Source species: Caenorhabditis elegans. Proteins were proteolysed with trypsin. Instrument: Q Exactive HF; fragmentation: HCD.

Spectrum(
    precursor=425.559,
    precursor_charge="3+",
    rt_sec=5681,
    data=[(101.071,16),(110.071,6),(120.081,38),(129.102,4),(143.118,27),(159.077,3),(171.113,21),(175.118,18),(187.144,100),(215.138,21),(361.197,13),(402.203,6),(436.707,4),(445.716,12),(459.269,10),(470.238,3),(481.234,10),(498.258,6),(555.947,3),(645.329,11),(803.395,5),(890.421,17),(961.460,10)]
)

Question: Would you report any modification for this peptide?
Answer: No reportable modification.

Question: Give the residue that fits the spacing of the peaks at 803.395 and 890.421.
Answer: Gap of 87.026 observed, consistent with residue mass 87.032 for serine (S).

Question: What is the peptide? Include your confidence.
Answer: TLVASGTFHWR
Match confidence: 99%

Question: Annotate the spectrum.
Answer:
- 175.118: y1
- 361.197: y2
- 498.258: y3
- 645.329: y4
- 803.395: y6
- 402.203: y6++
- 890.421: y7
- 445.716: y7++
- 961.460: y8
- 481.234: y8++
- 215.138: b2
- 436.707: y7-H2O++
- 187.144: a2
- 143.118: internal VA-CO
- 159.077: internal AS
- 171.113: internal VA
- 110.071: imm(H)
- 120.081: imm(F)